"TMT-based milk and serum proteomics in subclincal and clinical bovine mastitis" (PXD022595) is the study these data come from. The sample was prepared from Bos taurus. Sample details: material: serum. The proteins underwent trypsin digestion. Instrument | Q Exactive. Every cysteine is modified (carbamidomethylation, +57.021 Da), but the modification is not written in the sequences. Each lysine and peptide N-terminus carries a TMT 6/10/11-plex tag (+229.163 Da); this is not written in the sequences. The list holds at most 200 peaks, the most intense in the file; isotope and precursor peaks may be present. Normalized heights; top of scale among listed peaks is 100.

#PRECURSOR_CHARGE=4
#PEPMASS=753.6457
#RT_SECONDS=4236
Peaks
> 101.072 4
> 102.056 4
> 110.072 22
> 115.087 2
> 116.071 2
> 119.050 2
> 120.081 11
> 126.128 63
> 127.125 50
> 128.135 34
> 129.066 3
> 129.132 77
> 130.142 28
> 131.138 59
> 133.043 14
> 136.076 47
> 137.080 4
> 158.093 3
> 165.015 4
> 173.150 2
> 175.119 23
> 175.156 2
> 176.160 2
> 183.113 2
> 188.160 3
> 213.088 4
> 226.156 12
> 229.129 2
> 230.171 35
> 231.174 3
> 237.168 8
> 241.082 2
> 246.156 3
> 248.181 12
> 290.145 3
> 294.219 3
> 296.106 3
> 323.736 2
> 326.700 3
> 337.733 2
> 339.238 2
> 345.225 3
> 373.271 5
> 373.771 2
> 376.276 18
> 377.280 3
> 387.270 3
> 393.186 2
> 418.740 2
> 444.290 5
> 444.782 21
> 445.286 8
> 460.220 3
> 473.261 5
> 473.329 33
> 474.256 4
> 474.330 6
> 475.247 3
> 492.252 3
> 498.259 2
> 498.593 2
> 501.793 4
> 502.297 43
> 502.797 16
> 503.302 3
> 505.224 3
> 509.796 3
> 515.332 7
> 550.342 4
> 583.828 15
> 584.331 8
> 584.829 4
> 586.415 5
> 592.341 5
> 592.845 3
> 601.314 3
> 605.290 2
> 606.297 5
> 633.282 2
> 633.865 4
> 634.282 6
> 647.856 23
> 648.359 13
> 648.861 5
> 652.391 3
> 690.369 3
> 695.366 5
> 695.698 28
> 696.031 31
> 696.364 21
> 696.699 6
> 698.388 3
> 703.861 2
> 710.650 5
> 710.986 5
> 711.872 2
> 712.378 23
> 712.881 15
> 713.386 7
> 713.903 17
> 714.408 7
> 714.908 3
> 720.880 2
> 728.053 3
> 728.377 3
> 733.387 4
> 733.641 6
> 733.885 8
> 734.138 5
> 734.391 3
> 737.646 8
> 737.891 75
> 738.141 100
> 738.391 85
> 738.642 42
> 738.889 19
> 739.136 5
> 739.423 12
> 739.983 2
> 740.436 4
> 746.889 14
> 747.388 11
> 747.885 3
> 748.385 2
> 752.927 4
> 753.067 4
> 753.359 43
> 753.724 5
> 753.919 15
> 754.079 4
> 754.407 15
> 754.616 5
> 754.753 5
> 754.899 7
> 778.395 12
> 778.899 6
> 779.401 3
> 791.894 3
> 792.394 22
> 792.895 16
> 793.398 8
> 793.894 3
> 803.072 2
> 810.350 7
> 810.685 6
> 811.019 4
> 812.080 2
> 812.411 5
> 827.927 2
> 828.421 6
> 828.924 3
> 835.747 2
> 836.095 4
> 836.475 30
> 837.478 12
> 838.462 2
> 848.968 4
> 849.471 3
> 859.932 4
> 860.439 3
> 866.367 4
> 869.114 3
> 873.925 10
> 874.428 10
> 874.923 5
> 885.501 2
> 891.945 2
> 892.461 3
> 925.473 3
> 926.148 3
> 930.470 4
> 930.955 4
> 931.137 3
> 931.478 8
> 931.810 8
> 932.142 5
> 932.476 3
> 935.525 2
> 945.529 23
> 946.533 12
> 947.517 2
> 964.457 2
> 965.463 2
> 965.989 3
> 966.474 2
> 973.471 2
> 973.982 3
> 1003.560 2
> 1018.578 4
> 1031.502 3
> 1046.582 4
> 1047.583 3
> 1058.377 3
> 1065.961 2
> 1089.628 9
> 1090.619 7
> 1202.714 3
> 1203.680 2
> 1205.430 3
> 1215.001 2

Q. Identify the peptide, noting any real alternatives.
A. KSVDNYQECYLAM[Oxidation]VPSHAVVAR
Estimated probability: 99%
Close rivals: none found

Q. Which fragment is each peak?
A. 101.072 immonium Q, 102.056 immonium E, 110.072 immonium H, 126.128 reporter ion, 127.125 reporter ion, 128.135 reporter ion, 129.132 reporter ion, 130.142 reporter ion, 131.138 reporter ion, 133.043 immonium C(cam), 136.076 immonium Y, 137.080 immonium Y iso1, 158.093 y1-NH3, 175.119 y1, 229.129 y2-NH3, 230.171 intact tag, 231.174 intact tag iso1, 246.156 y2, 294.219 b1 2+, 326.700 y6 2+, 337.733 b2 2+, 345.225 y3, 387.270 b3 2+, 418.740 y8 2+, 444.290 y4, 444.782 b4 2+, 445.286 b4 2+ iso1, 515.332 y5, 652.391 y6, 737.646 p-CH4SO 4+, 739.423 y7, 827.927 y15-CH4SO 2+, 836.475 y8, 837.478 y8 iso1, 859.932 y15 2+, 860.439 y15 2+ iso1, 1018.578 y10-CH4SO